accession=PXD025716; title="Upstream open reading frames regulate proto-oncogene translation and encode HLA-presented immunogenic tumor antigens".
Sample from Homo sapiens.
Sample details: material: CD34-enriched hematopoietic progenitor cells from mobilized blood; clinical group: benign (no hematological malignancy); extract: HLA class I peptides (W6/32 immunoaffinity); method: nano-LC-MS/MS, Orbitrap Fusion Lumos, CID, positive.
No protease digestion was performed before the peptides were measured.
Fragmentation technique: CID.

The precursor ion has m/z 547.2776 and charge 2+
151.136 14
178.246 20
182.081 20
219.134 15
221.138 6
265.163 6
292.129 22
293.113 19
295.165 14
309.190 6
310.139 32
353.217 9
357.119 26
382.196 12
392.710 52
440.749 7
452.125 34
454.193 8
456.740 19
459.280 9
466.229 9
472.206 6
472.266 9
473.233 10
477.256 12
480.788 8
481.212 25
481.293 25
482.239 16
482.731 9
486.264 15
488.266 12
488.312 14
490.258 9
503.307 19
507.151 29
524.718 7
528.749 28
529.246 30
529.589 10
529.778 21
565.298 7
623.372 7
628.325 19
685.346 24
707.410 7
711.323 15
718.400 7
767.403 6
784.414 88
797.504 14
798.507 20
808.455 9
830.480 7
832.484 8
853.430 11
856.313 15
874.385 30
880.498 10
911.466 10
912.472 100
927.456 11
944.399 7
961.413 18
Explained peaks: y1 182.081 | y2 310.139 | y4 466.229 | y5 565.298 | b5 628.325 | b6 685.346 | b7 784.414 | b7(2+) 392.710 | b8 912.472 | b8(2+) 456.740 | y2-18 292.129 | y2-17 293.113
Rank 1: HPFFVGVQY
Confidence in the match: 99%
Other contenders: none
Formula: C55H72N12O12
Calculated mass: 1092.5393 Da
Precursor mass error: +1.3 ppm
Bond coverage: 5 of 8
Protein: CTP synthase 1 (CTPS1, P17812)
Position in protein: 517-525
Species: Homo sapiens
Precursor neutral mass: 1092.541 Da
Residues the ladder does not order: H1-F4